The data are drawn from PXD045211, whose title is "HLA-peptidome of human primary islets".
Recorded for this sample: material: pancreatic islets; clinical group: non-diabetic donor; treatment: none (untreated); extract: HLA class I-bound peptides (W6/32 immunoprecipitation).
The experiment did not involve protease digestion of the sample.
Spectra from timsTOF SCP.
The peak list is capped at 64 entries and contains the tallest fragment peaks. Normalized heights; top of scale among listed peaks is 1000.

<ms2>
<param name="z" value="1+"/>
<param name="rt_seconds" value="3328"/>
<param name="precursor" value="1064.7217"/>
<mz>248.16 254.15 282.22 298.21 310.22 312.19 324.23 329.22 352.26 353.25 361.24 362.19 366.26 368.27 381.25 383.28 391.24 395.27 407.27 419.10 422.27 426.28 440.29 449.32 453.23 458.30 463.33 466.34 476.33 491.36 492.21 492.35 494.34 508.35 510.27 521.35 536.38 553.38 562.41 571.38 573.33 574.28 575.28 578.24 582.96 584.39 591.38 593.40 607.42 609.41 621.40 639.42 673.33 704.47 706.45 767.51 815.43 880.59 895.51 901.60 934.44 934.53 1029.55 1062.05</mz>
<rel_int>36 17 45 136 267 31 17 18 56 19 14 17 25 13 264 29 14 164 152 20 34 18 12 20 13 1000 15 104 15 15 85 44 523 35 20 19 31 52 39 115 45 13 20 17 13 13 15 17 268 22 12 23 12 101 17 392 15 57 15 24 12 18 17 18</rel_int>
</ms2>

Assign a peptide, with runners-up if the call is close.
ALIPVIPITK [0.99]

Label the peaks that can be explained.
y2 = 248.16 | b3 = 298.21 | int IPV = 310.22 | int PIT = 312.19 | int LIP = 324.23 | y3 = 361.24 | b4 = 395.27 | int PVIP = 407.27 | y4-H2O = 440.29 | y4 = 458.30 | a5 = 466.34 | b5-H2O = 476.33 | b5 = 494.34 | y5-H2O = 553.38 | y5 = 571.38 | b6 = 607.42 | int PVIPIT = 621.40 | b7 = 704.47 | y7 = 767.51 | y8 = 880.59

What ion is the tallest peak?
The ion y4 gives the peak at m/z 458.30; it corresponds to the last 4 residues (PITK), charge 1+.

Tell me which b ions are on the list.
b3, b4, b5, b6 and b7.

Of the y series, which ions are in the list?
y2, y3, y4, y5, y7 and y8.

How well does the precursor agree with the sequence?
Calc. m/z 1064.7078, error +13.1 ppm.